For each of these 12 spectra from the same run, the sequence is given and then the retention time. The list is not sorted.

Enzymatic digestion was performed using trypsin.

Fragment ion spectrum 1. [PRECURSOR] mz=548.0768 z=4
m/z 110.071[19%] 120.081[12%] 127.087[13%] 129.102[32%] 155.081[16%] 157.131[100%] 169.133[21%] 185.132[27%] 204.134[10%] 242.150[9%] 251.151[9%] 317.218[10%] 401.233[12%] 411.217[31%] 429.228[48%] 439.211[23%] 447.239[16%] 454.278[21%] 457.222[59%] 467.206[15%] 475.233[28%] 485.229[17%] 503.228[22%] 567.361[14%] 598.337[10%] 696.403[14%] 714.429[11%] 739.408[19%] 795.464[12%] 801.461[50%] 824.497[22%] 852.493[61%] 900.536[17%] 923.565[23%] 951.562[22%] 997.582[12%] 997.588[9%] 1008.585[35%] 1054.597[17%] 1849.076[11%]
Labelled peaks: a2+ 157.131, y7+ 801.461, y1-H2O+ 129.102, y4+ 454.278, immonium H 110.071, y10+ 1054.597, y8+ 900.536, y5+ 567.361, y7++ 401.233, y9+ 997.582, immonium F 120.081, y6+ 714.429, y17+ 1849.076, y2+ 204.134, y3+ 317.218, b3+ 242.150
Peptide matches:
- ALGVETRPVLVGPVSFLHLGK | 99%
Recorded at 55.0 min

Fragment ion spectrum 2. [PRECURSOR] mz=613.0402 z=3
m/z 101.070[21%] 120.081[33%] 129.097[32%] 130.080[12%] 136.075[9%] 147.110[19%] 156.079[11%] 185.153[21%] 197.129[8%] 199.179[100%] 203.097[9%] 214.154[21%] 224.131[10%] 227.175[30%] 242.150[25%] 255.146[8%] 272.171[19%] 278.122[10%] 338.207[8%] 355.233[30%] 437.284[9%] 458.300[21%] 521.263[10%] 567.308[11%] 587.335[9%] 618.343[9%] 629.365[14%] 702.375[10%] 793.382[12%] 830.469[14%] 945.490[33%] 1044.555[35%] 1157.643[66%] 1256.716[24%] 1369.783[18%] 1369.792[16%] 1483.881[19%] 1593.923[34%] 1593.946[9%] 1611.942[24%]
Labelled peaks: a2+ 199.179, y10+ 1157.643, y9+ 1044.555, y14-NH3+ 1593.923, y8+ 945.490, b2+ 227.175, b3+ 355.233, internal IQ 242.150, y11+ 1256.716, y4+ 458.300, immonium Q 101.070, internal IQ-CO 214.154, y1+ 147.110, y12+ 1369.792, y7+ 830.469, y6+ 702.375, y5+ 587.335, b3-NH3+ 338.207
Peptide matches:
- LIQLLVLVDKDEPTLK | 99%
Recorded at 59.8 min

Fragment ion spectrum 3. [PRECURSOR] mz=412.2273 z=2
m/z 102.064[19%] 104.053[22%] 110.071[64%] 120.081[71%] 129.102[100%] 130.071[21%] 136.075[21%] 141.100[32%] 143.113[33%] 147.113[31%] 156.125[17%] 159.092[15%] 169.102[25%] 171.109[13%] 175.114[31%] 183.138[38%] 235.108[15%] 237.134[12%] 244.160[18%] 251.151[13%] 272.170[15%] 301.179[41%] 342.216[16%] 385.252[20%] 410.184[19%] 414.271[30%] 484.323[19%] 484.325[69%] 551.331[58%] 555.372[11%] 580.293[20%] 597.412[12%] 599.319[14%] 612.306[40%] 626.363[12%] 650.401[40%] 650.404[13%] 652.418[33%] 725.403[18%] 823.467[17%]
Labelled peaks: y1-H2O+ 129.102, immonium H 110.071, y5+ 551.331, y6+ 650.401, y1+ 147.113, y4+ 414.271, immonium M 104.053, b5+ 580.293, b3+ 410.184
Peptide matches:
- [+42.0106]-MVHLGPK | 99%
Recorded at 20.3 min

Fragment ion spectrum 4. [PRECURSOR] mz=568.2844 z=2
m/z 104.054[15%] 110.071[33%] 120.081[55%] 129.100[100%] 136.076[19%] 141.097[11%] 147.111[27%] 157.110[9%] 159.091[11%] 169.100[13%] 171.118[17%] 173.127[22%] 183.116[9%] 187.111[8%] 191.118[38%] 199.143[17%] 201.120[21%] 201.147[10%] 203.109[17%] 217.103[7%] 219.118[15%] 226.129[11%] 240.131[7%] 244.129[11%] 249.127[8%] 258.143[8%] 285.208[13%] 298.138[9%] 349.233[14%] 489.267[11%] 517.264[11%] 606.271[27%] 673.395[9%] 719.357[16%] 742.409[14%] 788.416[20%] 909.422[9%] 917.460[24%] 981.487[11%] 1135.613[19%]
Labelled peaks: immonium F 120.081, a2+ 191.118, y1+ 147.111, y8+ 917.460, y7+ 788.416, y4+ 489.267, y6+ 673.395, y2-NH3+ 258.143
Peptide matches:
- AFEDAIDVQK | 99%
Recorded at 20.7 min

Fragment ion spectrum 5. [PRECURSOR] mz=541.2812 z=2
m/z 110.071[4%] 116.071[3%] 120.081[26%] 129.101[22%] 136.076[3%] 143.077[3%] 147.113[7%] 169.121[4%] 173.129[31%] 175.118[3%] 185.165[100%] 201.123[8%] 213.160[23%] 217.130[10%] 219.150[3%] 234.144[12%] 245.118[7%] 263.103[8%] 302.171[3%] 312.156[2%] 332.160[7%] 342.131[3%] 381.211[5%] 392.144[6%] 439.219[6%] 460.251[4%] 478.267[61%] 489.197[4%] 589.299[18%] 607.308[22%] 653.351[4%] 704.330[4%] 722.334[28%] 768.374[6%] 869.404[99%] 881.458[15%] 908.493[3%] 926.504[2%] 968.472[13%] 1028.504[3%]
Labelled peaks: a2+ 185.165, y7+ 869.404, y4+ 478.267, y6+ 722.334, immonium F 120.081, b2+ 213.160, y1-H2O+ 129.101, y5+ 607.308, y5-H2O+ 589.299, y8+ 968.472, y2+ 234.144, internal FD 263.103, y1+ 147.113, internal PFS 332.160, internal FDE 392.144, y3+ 381.211, internal FDEP 489.197, y4-H2O+ 460.251, y6-H2O+ 704.330, internal DEP 342.131
Peptide matches:
- LVFDEPFSK | 99%
Recorded at 41.1 min

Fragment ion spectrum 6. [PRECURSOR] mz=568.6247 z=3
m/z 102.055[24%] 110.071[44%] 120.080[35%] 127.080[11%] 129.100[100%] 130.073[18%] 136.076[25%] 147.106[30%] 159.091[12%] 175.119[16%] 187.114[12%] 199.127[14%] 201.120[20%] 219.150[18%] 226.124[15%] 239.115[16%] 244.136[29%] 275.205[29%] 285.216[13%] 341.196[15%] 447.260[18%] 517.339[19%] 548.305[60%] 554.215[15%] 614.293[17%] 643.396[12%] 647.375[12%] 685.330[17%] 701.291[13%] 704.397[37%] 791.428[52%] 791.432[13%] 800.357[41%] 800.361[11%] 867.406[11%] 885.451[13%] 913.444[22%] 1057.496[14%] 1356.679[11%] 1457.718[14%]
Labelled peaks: y5+ 548.305, y8+ 791.428, immonium H 110.071, b7+ 800.357, y7+ 704.397, immonium F 120.080, y2+ 275.205, immonium E 102.055, b8+ 913.444, a2+ 219.150, y4+ 447.260, b5+ 614.293, b6+ 685.330, internal TH 239.115, b10+ 1057.496, y14+ 1457.718, a8+ 885.451, y6+ 647.375, y13+ 1356.679
Peptide matches:
- VFTHEADLSGVTGDKK | 99%
Recorded at 11.4 min

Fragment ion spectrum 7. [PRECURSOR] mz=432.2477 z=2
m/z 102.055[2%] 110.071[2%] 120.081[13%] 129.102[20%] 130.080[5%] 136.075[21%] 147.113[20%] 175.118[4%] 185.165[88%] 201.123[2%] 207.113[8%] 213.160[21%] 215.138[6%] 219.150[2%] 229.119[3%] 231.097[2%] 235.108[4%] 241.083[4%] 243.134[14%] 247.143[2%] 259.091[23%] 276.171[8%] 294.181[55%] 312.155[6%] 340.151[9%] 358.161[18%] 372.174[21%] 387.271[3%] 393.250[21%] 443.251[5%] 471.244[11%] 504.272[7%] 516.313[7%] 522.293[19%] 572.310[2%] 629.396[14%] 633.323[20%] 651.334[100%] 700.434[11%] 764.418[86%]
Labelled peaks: y5+ 651.334, a2+ 185.165, y6+ 764.418, y2+ 294.181, internal EE 259.091, b2+ 213.160, internal LEE 372.174, y3+ 393.250, y1+ 147.113, y5-H2O+ 633.323, y1-H2O+ 129.102, y4+ 522.293, internal EEV 358.161, internal LE 243.134, immonium F 120.081, b4+ 471.244, internal EEV-H2O 340.151, y2-H2O+ 276.171, internal LE-CO 215.138, a4+ 443.251, internal EE-H2O 241.083, internal EV 229.119, internal EV-CO 201.123, immonium E 102.055, internal EE-CO 231.097, internal VF-CO 219.150, internal VF 247.143
Peptide matches:
- VLEEVFK | 99%
Probably mixed in: YALEVIR/2 at m/z 432.25, with y1+ 175.118, b2+ 235.108, y3+ 387.271, y4+ 516.313, y5+ 629.396, y6+ 700.434
Recorded at 25.0 min

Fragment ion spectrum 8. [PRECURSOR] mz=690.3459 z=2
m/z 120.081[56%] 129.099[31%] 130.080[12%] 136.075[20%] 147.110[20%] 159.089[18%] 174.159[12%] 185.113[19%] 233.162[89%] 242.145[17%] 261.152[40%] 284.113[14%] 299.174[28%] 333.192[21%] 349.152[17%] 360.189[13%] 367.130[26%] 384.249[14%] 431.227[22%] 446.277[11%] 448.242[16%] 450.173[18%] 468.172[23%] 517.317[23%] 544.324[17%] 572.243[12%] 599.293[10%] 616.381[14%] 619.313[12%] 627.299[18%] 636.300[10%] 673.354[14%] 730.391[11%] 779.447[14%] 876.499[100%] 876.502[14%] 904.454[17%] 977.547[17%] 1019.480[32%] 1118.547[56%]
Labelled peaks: y7+ 876.499, y4+ 517.317, internal PYVA 431.227, y2+ 333.192, y1+ 147.110, immonium Y 136.075, immonium W 159.089, y8+ 977.547, y5+ 616.381, y6+ 779.447, internal PYV 360.189, internal PYVALW 730.391, y3+ 446.277
Peptide matches:
- EDGTTPYVALWK | 99%
Recorded at 47.2 min

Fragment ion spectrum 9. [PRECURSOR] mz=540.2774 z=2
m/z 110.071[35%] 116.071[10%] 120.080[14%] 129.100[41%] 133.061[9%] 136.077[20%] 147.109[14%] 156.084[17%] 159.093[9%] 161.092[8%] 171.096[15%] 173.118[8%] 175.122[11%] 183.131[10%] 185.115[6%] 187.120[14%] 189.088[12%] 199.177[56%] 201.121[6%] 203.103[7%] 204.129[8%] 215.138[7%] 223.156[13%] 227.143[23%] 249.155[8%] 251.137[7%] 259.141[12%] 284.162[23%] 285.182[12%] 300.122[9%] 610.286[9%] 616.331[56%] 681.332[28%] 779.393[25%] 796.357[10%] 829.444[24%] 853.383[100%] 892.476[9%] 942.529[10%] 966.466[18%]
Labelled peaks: y8+ 853.383, a2+ 199.177, y6+ 681.332, y9+ 966.466, immonium F 120.080, y1+ 175.122, y7+ 796.357, y5+ 610.286
Peptide matches:
- LLGDASNSFR | 99%
Recorded at 18.8 min

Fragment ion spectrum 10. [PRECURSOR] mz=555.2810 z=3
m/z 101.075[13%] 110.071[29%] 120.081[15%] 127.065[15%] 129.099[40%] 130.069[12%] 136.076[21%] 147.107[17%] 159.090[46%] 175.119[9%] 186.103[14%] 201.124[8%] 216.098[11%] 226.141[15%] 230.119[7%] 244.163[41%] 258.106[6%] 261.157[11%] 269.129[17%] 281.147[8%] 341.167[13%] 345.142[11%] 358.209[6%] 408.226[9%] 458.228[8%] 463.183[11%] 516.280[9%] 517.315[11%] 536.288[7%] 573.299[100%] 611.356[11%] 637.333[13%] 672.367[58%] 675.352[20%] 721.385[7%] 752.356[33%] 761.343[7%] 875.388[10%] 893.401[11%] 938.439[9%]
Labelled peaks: y6+ 573.299, y7+ 672.367, y2+ 244.163, immonium Y 136.076, internal SQE 345.142, internal GGT 216.098, b8+ 893.401, b8-H2O+ 875.388, y5+ 516.280, b4+ 458.228, b2+ 201.124, b7-H2O+ 761.343, y3+ 358.209
Peptide matches:
- ISQEYGTNVVGGTNPK | 99%
Recorded at 11.5 min

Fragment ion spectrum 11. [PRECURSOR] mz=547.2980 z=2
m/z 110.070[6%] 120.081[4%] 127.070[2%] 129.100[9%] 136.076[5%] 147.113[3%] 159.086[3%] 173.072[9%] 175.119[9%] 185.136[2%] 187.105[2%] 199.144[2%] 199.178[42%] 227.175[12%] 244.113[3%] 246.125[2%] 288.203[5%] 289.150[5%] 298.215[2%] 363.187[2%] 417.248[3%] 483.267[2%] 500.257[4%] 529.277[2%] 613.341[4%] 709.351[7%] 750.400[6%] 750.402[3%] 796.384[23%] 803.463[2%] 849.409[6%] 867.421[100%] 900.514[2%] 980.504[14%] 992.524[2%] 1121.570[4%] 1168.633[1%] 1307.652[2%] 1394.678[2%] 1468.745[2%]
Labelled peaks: y7+ 867.421, a2+ 199.178, y6+ 796.384, y8+ 980.504, b2+ 227.175, y1+ 175.119, y5+ 709.351, y7-H2O+ 849.409, y2+ 288.203, immonium Y 136.076, y3+ 417.248, b3+ 298.215
Peptide matches:
- IIASYEELR | 99%
Probably mixed in: DGASWEEIHLSTHR/3 at m/z 546.59, with y4+ 500.257, y5+ 613.341, y6+ 750.400, y8+ 992.524, y9+ 1121.570, y10+ 1307.652, y11+ 1394.678
Recorded at 20.9 min

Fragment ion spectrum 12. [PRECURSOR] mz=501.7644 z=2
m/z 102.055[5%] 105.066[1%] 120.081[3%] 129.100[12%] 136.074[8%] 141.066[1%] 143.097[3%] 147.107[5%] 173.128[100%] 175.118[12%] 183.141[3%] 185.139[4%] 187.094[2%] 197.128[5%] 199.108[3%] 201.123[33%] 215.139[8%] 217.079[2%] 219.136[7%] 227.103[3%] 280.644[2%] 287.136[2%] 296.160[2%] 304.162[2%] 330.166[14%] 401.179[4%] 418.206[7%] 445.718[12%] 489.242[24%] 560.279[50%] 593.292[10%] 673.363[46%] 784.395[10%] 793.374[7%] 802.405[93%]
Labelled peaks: a2+ 173.128, y7+ 802.405, y5+ 560.279, y6+ 673.363, b2+ 201.123, y4+ 489.242, b3+ 330.166, y1+ 175.118, y7-H2O+ 784.395, y3+ 418.206, immonium E 102.055, y3-NH3+ 401.179, y5++ 280.644, y2+ 304.162, y2-NH3+ 287.136
Peptide matches:
- SIELAANER | 99%
Recorded at 8.9 min